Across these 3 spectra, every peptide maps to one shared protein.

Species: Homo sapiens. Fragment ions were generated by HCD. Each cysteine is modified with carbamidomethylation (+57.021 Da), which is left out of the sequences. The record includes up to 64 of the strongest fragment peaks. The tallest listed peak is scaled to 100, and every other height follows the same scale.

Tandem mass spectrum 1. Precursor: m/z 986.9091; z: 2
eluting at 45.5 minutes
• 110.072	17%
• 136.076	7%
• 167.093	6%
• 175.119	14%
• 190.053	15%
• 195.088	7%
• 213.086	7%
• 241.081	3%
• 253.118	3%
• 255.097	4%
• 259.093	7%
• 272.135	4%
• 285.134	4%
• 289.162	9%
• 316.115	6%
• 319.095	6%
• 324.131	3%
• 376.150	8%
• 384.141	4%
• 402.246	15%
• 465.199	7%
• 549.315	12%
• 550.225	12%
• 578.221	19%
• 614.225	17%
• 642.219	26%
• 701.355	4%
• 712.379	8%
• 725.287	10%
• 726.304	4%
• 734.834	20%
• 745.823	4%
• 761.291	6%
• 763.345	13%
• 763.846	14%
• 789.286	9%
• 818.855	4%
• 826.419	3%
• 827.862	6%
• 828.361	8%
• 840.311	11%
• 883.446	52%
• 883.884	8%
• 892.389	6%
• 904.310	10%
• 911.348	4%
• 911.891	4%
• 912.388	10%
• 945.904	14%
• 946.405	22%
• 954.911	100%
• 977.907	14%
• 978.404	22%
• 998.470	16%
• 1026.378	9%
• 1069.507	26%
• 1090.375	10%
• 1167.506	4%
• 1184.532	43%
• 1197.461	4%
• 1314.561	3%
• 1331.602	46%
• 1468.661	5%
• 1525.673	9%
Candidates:
  [+42.0106]-M[+15.9949]EEGHFDADGNYFLNR - confident
Ions assigned: 110.072 (imm H), 136.076 (imm Y), 167.093 (internal GH-CO), 175.119 (y1), 190.053 (b1), 195.088 (internal GH), 241.081 (internal EE-H2O), 255.097 (b2-CH4SO), 259.093 (internal EE), 272.135 (y2-NH3), 285.134 (internal HF), 289.162 (y2), 316.115 (internal EEG), 319.095 (b2), 324.131 (internal EGH), 384.141 (b3-CH4SO), 402.246 (y3), 549.315 (y4), 578.221 (b5-CH4SO), 614.225 (a5), 642.219 (b5), 712.379 (y5), 725.287 (b6-CH4SO), 734.834 (y12²⁺), 761.291 (a6), 763.345 (y13²⁺), 763.846 (y13²⁺+i), 789.286 (b6), 818.855 (y14-H2O²⁺), 826.419 (y6), 827.862 (y14²⁺), 828.361 (y14²⁺+i), 840.311 (b7-CH4SO), 883.446 (y7), 892.389 (y15²⁺), 904.310 (b7), 911.348 (b8-CH4SO), 954.911 (parent-CH4SO²⁺), 977.907 (parent-H2O²⁺), 978.404 (parent-NH3²⁺), 998.470 (y8), 1026.378 (b9-CH4SO), 1069.507 (y9), 1090.375 (b9), 1167.506 (y10-NH3), 1184.532 (y10), 1331.602 (y11), 1468.661 (y12), 1525.673 (y13)

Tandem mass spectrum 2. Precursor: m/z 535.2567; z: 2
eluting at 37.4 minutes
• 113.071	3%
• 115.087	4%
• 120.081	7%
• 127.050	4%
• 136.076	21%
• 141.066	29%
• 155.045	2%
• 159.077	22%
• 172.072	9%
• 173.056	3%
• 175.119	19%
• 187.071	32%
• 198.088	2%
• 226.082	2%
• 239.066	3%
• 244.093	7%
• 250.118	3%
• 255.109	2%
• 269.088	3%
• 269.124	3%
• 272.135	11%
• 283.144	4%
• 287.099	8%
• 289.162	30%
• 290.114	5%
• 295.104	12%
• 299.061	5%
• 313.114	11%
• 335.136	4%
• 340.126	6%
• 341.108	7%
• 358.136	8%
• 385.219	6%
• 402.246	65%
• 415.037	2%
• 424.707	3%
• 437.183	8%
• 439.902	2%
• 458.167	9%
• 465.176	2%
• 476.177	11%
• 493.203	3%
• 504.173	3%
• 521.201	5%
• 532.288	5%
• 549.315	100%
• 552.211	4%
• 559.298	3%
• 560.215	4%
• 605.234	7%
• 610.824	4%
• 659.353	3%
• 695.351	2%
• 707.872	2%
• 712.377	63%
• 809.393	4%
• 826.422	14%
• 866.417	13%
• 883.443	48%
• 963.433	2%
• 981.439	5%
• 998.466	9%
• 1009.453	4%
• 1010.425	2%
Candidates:
  ADGNYFLNR - confident
Ions assigned: 120.081 (imm F), 136.076 (imm Y), 159.077 (a2), 172.072 (internal GN), 173.056 (internal DG), 175.119 (y1), 187.071 (b2), 226.082 (b3-H2O), 244.093 (b3), 272.135 (y2-NH3), 287.099 (internal DGN), 289.162 (y2), 335.136 (internal GNY), 340.126 (b4-H2O), 341.108 (b4-NH3), 358.136 (b4), 385.219 (y3-NH3), 402.246 (y3), 493.203 (a5), 504.173 (b5-NH3), 521.201 (b5), 532.288 (y4-NH3), 549.315 (y4), 695.351 (y5-NH3), 712.377 (y5), 809.393 (y6-NH3), 826.422 (y6), 866.417 (y7-NH3), 883.443 (y7), 981.439 (y8-NH3), 998.466 (y8)

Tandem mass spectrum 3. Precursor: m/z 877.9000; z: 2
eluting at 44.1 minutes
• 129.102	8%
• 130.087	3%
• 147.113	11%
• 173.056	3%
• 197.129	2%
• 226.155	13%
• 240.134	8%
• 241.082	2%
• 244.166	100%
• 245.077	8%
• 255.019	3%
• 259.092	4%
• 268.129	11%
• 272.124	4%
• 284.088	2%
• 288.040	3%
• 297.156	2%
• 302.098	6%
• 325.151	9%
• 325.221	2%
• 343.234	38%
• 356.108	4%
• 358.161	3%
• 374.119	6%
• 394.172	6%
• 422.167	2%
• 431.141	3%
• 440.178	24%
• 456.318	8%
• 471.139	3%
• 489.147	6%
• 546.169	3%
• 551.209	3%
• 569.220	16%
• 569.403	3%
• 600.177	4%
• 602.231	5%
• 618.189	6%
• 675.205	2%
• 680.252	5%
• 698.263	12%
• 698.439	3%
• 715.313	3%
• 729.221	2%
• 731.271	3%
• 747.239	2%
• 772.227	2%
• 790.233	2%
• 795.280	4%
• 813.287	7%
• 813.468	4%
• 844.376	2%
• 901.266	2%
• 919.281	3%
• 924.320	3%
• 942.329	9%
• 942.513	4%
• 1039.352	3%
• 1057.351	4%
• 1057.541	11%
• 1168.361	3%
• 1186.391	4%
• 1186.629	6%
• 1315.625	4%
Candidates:
  [-17.0265]-QGVGDEEDEDEIIVPK - confident
Ions assigned: 129.102 (y1-H2O), 130.087 (y1-NH3), 147.113 (y1), 173.056 (internal GD), 197.129 (internal VP), 226.155 (y2-H2O), 240.134 (a3), 241.082 (internal EE-H2O), 244.166 (y2), 245.077 (internal DE), 259.092 (internal EE), 268.129 (b3), 272.124 (internal VGD), 284.088 (internal GDE-H2O), 297.156 (a4), 302.098 (internal GDE), 325.151 (b4), 325.221 (y3-H2O), 343.234 (y3), 356.108 (internal DEE-H2O), 358.161 (internal DEI), 374.119 (internal DEE), 422.167 (b5-H2O), 431.141 (internal GDEE), 440.178 (b5), 456.318 (y4), 489.147 (internal DEED), 551.209 (b6-H2O), 569.220 (b6), 569.403 (y5), 680.252 (b7-H2O), 698.263 (b7), 698.439 (y6), 795.280 (b8-H2O), 813.287 (b8), 813.468 (y7), 924.320 (b9-H2O), 942.329 (b9), 942.513 (y8), 1039.352 (b10-H2O), 1057.351 (b10), 1057.541 (y9), 1186.391 (b11), 1315.625 (y11)

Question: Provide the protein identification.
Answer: CD2 antigen cytoplasmic tail-binding protein 2 (CD2BP2, O95400).

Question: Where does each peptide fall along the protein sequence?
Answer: QGVGDEEDEDEIIVPK (9-24), MEEGHFDADGNYFLNR (96-111), ADGNYFLNR (103-111).

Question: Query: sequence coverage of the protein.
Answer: 9% (32 of 341 residues).